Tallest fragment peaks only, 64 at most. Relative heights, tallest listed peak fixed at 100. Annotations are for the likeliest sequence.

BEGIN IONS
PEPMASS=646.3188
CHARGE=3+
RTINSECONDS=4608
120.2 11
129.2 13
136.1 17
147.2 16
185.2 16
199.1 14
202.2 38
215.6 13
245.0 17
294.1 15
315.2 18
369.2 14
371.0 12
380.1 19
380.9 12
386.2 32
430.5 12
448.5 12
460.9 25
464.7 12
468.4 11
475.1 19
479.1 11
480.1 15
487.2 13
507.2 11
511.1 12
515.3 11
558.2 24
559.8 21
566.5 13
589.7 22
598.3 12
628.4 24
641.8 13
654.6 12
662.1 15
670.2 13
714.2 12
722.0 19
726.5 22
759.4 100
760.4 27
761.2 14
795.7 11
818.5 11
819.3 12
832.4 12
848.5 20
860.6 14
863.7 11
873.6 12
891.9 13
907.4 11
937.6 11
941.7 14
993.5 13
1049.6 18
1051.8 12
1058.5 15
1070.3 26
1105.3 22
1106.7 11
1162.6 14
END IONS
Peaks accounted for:
immonium F	120.2
b2	202.2
b3	315.2
y4	386.2
y5	515.3
y7	759.4
y7 isotope	760.4
Possible identities: {"SNLTFEGAGSLTPFEPGGR": "99%"}
Chemical formula: C85H129N23O29
Calculated monoisotopic mass: 1935.9327 Da
Precursor error: +1.0 ppm
Intensity explained: 22%
Cleavages seen: 5 of 18
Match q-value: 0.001
Order not fixed by the main ion series: S1-N2, T4-T12, P13-F14, P16-R19

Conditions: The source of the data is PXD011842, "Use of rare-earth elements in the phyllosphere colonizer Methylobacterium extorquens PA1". Sample species: Methylorubrum extorquens PA1. Sample conditions: strain: PA1; material: bacterial cells. For digestion, trypsin was used. The fragmentation method was HCD, and the measurements were made on Orbitrap Fusion. Fragment tolerance: 0.5 m/z.